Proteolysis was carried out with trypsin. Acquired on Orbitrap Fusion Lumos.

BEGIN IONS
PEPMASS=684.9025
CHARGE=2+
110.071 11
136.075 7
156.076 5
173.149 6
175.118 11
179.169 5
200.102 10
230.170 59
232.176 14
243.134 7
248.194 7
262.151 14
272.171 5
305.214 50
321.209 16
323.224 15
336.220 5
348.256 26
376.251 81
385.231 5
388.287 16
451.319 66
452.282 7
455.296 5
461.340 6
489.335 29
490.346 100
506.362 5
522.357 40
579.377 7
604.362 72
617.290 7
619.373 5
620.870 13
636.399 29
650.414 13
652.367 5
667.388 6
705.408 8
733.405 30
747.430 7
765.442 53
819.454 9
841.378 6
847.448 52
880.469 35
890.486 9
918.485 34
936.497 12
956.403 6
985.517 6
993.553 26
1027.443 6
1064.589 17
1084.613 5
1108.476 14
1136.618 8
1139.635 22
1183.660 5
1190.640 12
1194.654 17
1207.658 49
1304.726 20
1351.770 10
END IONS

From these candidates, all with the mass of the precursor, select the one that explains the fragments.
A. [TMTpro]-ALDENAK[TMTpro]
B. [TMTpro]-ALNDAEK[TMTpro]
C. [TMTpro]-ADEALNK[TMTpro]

Answer: A
Matched b and y ions stand at 12 for A, 6 for B and 4 for C.

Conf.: very high, 99%
Peak assignments:
305.214	cleaved tag
348.256	a1
376.251	b1
451.319	y1
461.340	a2
489.335	b2
522.357	y2
604.362	b3
619.373	y3-NH3
636.399	y3
705.408	a4
733.405	b4
747.430	y4-H2O
765.442	y4
819.454	a5
847.448	b5
880.469	y5
890.486	a6
918.485	b6
993.553	y6